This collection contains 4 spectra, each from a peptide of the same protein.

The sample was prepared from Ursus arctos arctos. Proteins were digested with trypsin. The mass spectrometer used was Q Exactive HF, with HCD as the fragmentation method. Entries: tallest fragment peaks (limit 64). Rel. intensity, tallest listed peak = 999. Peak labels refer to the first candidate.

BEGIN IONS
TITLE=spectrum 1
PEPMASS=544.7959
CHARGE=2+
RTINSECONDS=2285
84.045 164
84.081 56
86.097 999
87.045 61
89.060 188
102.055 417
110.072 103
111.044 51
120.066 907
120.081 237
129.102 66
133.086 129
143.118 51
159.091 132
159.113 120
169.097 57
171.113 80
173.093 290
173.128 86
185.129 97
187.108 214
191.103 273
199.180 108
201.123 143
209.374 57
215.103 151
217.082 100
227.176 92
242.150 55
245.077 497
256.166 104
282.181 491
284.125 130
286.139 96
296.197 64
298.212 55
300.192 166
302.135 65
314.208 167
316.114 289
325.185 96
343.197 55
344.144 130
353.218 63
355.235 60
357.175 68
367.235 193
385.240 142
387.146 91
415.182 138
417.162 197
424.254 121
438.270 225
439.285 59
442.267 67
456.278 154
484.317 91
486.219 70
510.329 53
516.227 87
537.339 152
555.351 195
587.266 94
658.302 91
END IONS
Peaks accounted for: y1 +T at 120.066 | y2 +A at 191.103 | b2 +VS at 187.108 | b3 +L at 300.192 | b5 +LA at 484.317 | b6 +A at 555.351 | y1-H2O at 102.055 | y2-H2O at 173.093 | y3-H2O at 302.135 | y4-H2O at 417.162 | y5-H2O at 516.227 | y6-H2O at 587.266 | y7-H2O at 658.302 | b2-H2O at 169.097 | b3-H2O at 282.181 | b6-H2O at 537.339 | a2 at 159.113 | internal-AV-CO at 143.118 | internal-AV at 171.113 | internal-SL-CO at 173.128 | internal-LA at 185.129 | internal-LL-CO at 199.180 | internal-SL at 201.123 | internal-VD at 215.103 | internal-DE-CO at 217.082 | internal-LL at 227.176 | internal-AAV at 242.150 | internal-DE at 245.077 | internal-LAA at 256.166 | internal-AVD at 286.139 | internal-SLL-H2O at 296.197 | internal-LLA at 298.212 | internal-SLL at 314.208 | internal-DEA at 316.114 | internal-VDE at 344.144 | internal-LAAV at 355.235 | internal-AAVD at 357.175 | internal-AVDE at 415.182 | immonium E-H2O at 84.045 | immonium L/I at 86.097
Candidate: VSLLAAVDEAT
P(correct): 0.99
Next best: none in contention

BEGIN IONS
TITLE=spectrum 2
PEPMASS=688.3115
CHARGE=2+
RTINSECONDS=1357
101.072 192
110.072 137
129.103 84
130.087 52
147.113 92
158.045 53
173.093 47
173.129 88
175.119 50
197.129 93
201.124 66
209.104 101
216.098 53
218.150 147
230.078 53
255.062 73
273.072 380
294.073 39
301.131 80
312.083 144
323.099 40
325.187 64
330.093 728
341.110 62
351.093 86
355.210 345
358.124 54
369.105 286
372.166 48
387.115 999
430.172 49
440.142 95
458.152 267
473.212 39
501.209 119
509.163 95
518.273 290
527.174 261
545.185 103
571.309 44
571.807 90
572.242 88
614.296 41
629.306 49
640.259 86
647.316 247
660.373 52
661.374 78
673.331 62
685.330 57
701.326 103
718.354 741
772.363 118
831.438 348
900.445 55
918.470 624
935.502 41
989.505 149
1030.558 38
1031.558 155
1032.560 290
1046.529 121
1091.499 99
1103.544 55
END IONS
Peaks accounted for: y1 +K at 147.113 | y2 +A at 218.150 | y3 +H at 355.210 | y4 +Y at 518.273 | y5 +E at 647.316 | y6 +A at 718.354 | y7 +L at 831.438 | y8 +S at 918.470 | y9 +A at 989.505 | y10 +G at 1046.529 | y11 +G at 1103.544 | b1 +[Formyl]-E at 158.045 | b2 +D at 273.072 | b3 +G at 330.093 | b4 +G at 387.115 | b5 +A at 458.152 | b6 +S at 545.185 | y1-H2O at 129.103 | y1-NH3 at 130.087 | y2-NH3 at 201.124 | y5-H2O at 629.306 | y6-NH3 at 701.326 | b2-H2O at 255.062 | b3-H2O at 312.083 | b4-H2O at 369.105 | b5-H2O at 440.142 | b6-H2O at 527.174 | b7-H2O at 640.259 | internal-HA at 209.104 | internal-GAS at 216.098 | internal-DGG at 230.078 | internal-YH at 301.131 | internal-YHA at 372.166 | internal-EYH at 430.172 | internal-AEYH at 501.209 | immonium H at 110.072
Candidate: [Formyl]-EDGGASLAEYHAK
P(correct): 0.90
Next best: none in contention

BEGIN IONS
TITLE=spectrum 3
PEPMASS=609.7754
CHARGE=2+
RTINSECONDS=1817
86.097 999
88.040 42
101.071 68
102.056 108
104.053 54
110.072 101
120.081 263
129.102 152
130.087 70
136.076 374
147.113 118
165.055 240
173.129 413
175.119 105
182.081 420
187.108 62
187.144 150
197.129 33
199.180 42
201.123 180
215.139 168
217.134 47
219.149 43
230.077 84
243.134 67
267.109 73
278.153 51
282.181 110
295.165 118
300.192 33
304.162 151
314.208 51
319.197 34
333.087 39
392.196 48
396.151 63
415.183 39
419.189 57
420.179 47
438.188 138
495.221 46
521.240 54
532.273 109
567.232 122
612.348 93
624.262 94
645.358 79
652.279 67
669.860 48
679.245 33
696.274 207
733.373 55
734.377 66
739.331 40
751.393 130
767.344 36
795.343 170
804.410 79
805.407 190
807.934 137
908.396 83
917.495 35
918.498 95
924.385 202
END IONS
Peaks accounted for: y1 +Y at 182.081 | y2 +L at 295.165 | b3 +NWH at 438.188 | b4 +E at 567.232 | b5 +E at 696.274 | b6 +V at 795.343 | b7 +E at 924.385 | b3-H2O at 420.179 | b5-NH3 at 679.245 | a6 at 767.344 | internal-HEE at 396.151 | internal-HEEV at 495.221 | immonium L/I at 86.097 | immonium E at 102.056 | immonium H at 110.072 | immonium Y at 136.076
Candidate: NWHEEVELY
P(correct): 0.99
Next best: none in contention

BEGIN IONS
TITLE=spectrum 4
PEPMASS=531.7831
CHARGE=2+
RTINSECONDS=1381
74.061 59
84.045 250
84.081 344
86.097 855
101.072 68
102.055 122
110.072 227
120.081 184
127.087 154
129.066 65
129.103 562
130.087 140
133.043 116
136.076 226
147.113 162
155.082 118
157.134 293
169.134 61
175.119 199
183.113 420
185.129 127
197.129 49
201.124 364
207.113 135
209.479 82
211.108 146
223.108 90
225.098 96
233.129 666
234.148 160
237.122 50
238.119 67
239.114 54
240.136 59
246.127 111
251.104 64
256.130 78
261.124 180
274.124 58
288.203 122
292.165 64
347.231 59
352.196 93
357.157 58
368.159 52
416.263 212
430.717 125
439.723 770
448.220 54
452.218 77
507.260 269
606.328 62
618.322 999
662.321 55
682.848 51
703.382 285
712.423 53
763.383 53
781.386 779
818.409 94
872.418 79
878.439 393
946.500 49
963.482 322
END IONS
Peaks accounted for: y1 +R at 175.119 | y2 +L at 288.203 | y3 +Q at 416.263 | y5 +SD at 618.322 | y6 +Y at 781.386 | y7 +P at 878.439 | y7 2+ at 439.723 | b2 +LA at 185.129 | y7-H2O 2+ at 430.717 | a2 at 157.134 | internal-YS-CO at 223.108 | internal-PY-CO at 233.129 | internal-YS at 251.104 | internal-PY at 261.124 | immonium Q-NH3 at 84.045 | immonium L/I at 86.097 | immonium Q at 101.072 | immonium Y at 136.076
Candidate: LAPYSDQLR
P(correct): 0.99
Next best: none in contention

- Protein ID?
  Apolipoprotein A-I (APOA1, A0A452S0P0, Ursus americanus).

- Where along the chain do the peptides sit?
  NWHEEVELY (130-138), LAPYSDQLR (186-194), EDGGASLAEYHAK (206-218), VSLLAAVDEAT (250-260).

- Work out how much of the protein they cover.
  Residues covered: 42; residues in the protein: 266; coverage: 16%.